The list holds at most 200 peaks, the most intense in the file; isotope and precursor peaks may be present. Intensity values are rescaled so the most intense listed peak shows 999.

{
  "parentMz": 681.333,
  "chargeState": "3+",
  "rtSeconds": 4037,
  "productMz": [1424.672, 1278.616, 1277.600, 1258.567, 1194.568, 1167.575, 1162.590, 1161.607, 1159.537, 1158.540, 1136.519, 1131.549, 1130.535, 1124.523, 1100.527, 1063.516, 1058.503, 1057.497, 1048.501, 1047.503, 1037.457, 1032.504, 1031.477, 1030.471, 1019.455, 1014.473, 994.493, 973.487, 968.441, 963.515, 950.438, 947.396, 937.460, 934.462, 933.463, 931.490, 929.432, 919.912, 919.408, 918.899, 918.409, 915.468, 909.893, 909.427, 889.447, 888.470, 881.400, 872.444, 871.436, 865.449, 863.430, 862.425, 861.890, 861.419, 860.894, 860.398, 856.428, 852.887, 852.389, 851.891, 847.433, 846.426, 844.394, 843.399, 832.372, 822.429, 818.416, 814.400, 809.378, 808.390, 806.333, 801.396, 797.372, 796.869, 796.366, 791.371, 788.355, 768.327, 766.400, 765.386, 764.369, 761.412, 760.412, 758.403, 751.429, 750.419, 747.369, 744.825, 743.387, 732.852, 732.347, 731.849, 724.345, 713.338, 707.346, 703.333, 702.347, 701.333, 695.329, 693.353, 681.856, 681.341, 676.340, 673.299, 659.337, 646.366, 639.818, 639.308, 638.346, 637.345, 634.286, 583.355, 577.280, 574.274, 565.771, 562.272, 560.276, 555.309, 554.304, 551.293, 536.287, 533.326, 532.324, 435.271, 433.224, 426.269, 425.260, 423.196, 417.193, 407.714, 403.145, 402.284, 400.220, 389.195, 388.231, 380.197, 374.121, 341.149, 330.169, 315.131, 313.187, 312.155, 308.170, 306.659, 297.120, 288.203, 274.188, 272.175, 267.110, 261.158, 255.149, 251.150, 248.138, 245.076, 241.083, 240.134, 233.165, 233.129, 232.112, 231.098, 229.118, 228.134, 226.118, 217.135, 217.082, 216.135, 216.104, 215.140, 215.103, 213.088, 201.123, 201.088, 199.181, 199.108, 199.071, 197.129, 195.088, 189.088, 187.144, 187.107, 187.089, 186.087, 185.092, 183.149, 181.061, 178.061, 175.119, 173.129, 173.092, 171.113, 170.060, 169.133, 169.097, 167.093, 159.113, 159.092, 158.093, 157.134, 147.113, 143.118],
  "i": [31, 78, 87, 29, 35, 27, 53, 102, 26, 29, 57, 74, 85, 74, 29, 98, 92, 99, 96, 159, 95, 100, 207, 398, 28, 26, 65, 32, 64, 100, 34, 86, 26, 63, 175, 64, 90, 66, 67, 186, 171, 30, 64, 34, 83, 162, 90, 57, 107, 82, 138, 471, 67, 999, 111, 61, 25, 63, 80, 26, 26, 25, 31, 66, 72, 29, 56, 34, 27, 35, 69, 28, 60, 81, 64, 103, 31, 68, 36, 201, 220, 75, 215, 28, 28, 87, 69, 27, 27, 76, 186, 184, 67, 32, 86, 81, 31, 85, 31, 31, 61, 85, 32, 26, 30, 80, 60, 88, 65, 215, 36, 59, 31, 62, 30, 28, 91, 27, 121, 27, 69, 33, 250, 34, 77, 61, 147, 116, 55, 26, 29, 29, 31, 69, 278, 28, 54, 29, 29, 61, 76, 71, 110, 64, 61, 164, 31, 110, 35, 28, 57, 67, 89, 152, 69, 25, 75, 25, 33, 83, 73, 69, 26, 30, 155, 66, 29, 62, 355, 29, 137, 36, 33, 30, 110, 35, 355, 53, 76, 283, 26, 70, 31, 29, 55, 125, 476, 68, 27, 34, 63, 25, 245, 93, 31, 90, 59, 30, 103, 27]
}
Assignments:
- 175.12: y1
- 288.20: y2
- 435.27: y3
- 532.32: y4
- 646.37: y5
- 760.41: y6
- 888.47: y7
- 1161.61: y10
- 217.08: b2
- 403.15: b4
- 881.40: b8
- 968.44: b9
- 158.09: y1-NH3
- 743.39: y6-NH3
- 871.44: y7-NH3
- 199.07: b2-H2O
- 1037.46: b10-H2O
- 1136.52: b11-H2O
- 189.09: a2
- 681.34: prec 3+
- 533.33: y4 M+1
- 761.41: y6 M+1
- 872.44: y7-NH3 M+1
Top hit: [Acetyl]-SSEGVEHLSSVQNNPFIR - very likely, 90%
PTMs: acetylation on the N-terminus | Theoretical neutral mass: 2040.9865 Da | Bonds covered: 11 of 17 | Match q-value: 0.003 | Source protein: Uncharacterized protein (DPMN_145835, A0A9D4F979) | Protein positions: 2-19 | Order taken from the database: S1-S2, E3-G4, V5-L8, S10-V11

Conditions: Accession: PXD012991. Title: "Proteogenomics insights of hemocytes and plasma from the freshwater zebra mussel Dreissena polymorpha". The biological material was derived from Dreissena polymorpha. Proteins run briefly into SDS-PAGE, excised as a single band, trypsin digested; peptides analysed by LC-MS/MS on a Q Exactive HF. The peptides result from digestion with trypsin.